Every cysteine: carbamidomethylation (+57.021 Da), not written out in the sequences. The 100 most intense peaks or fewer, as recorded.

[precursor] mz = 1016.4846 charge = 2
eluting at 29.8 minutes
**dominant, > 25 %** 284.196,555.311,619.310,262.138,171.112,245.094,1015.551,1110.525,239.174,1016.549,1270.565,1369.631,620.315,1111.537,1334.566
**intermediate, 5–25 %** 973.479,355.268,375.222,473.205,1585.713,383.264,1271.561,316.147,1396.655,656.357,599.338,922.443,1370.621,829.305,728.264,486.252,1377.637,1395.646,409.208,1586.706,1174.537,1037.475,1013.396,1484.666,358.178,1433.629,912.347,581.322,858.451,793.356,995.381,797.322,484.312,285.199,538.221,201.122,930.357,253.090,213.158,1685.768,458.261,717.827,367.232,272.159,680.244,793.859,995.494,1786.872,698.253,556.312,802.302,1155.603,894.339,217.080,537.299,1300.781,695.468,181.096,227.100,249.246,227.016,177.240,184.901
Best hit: VAIVTDVCHDTTTPM[+15.9949]IDK
ID confidence: very likely, 95%
Other contenders: VAIVTDVCHDTTTP[+15.9949]MIDK (long shot, 5%)
Too few site-determining ions to place the modification firmly.
Modifications: oxidation on M15
Formula: C85H142N22O31S2
Precursor error: -5.2 ppm
Bonds covered: 12 of 17
From protein: Peptidase M42 family protein (Fjoh_2736, A5FGB4)
Organism: Flavobacterium johnsoniae
Cleavage: one end was not made by the enzyme
Identified fragments for the first candidate: 284.196 (b(3)), 555.311 (y(5)-CH4SO), 619.310 (y(5)), 262.138 (y(2)), 171.112 (b(2)), 1110.525 (b(10)), 1270.565 (y(11)-CH4SO), 1369.631 (y(12)-CH4SO), 620.315 (y(5) isotope), 1111.537 (b(10) isotope), 1334.566 (y(11)), 973.479 (y(9)-CH4SO), 355.268 (a(4)), 375.222 (y(3)), 473.205 (int(PM[+15.9949]ID)), 1585.713 (y(14)-CH4SO), 383.264 (b(4)), 1271.561 (y(11)-CH4SO isotope), 316.147 (int(VTD)), 1396.655 (b(13)-H2O isotope), 656.357 (y(6)-CH4SO), 599.338 (b(6)), 922.443 (y(8)), 1395.646 (b(13)-H2O), 1586.706 (y(14)-CH4SO isotope), 1174.537 (y(10)), 1037.475 (y(9)), 1484.666 (y(13)-CH4SO), 358.178 (int(PM[+15.9949]I)), 1433.629 (y(12)), 581.322 (b(6)-H2O), 858.451 (y(8)-CH4SO), 484.312 (b(5)), 285.199 (b(3) isotope), 458.261 (y(4)-CH4SO), 995.494 (b(9)), 556.312 (y(5)-CH4SO isotope)

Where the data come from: The sample derives from Flavobacterium johnsoniae UW101. Recorded for this sample: strain: UW101; material: soluble fraction; extract: SDS-PAGE gel bands, trypsin digest. The protein sample was treated with trypsin for digestion. Tandem mass spectra were obtained on Orbitrap Fusion Lumos.